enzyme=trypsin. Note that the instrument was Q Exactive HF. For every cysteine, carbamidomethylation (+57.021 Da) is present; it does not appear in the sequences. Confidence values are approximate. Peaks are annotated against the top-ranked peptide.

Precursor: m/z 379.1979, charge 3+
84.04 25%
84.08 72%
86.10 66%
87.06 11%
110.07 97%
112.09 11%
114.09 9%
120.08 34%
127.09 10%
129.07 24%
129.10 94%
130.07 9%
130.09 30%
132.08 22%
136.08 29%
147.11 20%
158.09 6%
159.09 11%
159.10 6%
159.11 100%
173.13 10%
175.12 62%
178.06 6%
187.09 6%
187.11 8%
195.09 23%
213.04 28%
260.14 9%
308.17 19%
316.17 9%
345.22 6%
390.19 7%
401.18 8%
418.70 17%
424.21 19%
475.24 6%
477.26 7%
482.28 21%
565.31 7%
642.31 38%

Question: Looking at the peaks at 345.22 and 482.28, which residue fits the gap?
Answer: The difference is 137.06, which corresponds to histidine (H), residue mass 137.06.

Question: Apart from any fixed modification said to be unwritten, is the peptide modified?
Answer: Negative.

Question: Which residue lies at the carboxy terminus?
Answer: R (arginine).

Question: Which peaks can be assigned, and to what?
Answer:
* 175.12 = y1
* 345.22 = y3
* 482.28 = y4
* 642.31 = y5
* 390.19 = y6++
* 418.70 = y7++
* 475.24 = y8++
* 187.11 = b2
* 158.09 = y1-NH3
* 159.11 = a2
* 195.09 = int GH
* 308.17 = int IGH
* 86.10 = imm L/I
* 110.07 = imm H
* 112.09 = imm R-NH3

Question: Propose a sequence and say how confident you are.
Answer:
* SVIGHCHGIR [99%]

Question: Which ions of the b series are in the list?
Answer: b2.